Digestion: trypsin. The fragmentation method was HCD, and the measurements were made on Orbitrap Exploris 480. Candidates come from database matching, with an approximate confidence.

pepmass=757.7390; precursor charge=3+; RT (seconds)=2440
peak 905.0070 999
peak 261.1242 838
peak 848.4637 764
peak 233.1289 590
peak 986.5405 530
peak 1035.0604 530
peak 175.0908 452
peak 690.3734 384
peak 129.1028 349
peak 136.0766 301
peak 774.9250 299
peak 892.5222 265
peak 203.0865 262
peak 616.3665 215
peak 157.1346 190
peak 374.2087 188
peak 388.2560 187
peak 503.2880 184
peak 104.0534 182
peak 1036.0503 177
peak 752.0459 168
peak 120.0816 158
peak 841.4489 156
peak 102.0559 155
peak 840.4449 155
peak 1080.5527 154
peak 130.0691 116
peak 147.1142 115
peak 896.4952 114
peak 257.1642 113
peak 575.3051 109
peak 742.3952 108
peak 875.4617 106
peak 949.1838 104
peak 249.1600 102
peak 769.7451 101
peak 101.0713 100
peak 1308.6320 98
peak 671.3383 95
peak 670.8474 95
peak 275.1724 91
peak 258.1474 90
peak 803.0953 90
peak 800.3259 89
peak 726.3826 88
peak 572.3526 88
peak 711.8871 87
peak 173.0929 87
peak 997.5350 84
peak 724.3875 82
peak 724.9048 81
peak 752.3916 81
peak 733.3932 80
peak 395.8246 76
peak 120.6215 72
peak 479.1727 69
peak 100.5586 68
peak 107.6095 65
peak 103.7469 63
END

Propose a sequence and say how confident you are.
MAPYIFTDRNGIYIIDLQK (99%)

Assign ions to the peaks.
immonium Q	101.0713
immonium M	104.0534
immonium F	120.0816
y1-H2O	129.1028
immonium Y	136.0766
y1	147.1142
a2	175.0908
b2	203.0865
internal PY-CO	233.1289
y2-H2O	257.1642
y2-NH3	258.1474
internal PY	261.1242
y2	275.1724
internal PYI	374.2087
y3	388.2560
y4	503.2880
y5	616.3665
y13(2+)	774.9250
y14(2+)	848.4637
y7	892.5222
y15-NH3(2+)	896.4952
y15(2+)	905.0070
y16(2+)	986.5405
y17(2+)	1035.0604

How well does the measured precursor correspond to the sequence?
Since the calculated m/z is 757.7329, the error works out to +8.0 ppm.